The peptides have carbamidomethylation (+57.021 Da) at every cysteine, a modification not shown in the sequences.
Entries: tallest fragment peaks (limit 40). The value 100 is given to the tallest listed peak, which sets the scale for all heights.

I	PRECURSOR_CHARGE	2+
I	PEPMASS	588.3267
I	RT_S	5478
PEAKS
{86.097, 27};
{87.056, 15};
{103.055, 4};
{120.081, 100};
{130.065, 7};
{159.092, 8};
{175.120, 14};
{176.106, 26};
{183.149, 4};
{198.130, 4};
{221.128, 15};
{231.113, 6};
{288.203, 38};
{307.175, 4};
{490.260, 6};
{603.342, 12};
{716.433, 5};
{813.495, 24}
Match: FTNPLLSDLR
Confidence: 99%
Chemical formula: C53H86N14O16
Theoretical neutral mass: 1174.6346 Da
Precursor mass error: +3.6 ppm
Explained intensity: 82%
Bonds covered: 6 of 9
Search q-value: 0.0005
Observed mass: 1174.639 Da
Interpreted peaks: 175.120 (y1 +R) | 288.203 (y2 +L) | 490.260 (y4 +SD) | 603.342 (y5 +L) | 716.433 (y6 +L) | 813.495 (y7 +P) | 231.113 (b2-H2O) | 221.128 (a2) | 86.097 (immonium L/I) | 87.056 (immonium N) | 120.081 (immonium F)

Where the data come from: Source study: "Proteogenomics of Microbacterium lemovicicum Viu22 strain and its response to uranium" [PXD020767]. Species sampled: Microbacterium sp. LEw-1055. Sample details: strain: Viu22. Protease used: trypsin. The instrument in this experiment was Q Exactive HF.